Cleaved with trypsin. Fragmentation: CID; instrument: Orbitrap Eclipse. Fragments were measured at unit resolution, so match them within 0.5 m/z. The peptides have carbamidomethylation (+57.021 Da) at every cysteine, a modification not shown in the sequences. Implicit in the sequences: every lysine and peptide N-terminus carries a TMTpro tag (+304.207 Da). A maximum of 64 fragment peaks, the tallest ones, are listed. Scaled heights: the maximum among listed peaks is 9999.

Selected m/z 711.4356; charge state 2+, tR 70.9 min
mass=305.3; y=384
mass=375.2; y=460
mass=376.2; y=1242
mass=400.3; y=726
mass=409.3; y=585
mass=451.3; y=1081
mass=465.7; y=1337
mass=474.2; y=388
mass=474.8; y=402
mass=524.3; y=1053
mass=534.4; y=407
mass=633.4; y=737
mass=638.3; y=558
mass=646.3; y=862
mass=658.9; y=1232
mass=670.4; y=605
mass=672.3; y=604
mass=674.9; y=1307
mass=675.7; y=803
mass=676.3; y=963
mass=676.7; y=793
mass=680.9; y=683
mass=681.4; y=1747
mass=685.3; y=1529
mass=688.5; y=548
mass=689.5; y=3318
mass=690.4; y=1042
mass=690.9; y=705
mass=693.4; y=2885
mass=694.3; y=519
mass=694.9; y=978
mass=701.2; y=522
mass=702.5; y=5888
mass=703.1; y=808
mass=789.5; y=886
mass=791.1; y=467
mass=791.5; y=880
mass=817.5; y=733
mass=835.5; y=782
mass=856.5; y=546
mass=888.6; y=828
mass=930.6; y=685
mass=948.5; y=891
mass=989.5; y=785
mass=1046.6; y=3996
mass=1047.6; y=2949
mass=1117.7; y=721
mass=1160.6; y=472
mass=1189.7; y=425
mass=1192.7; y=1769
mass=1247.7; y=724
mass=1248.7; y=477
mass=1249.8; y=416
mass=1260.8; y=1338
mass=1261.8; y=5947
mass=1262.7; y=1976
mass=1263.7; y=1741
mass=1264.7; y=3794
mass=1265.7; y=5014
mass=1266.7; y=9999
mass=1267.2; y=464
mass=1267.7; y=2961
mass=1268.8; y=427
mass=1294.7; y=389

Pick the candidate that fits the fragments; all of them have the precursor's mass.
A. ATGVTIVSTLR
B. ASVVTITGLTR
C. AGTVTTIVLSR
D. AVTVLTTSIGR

Answer: C

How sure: very high
Peak assignments: 702.5 (prec-H2O 2+); 1046.6 (y10); 376.2 (b1); 948.5 (b7); 789.5 (y7); 888.6 (y8); 989.5 (y9); 835.5 (b6); 633.4 (b4); 817.5 (b6-H2O); 1247.7 (b10); 930.6 (b7-H2O); 670.4 (y6-H2O); 688.5 (y6); 1248.7 (b10 13C); 1160.6 (b9); 375.2 (y3); 534.4 (b3); 474.2 (y4)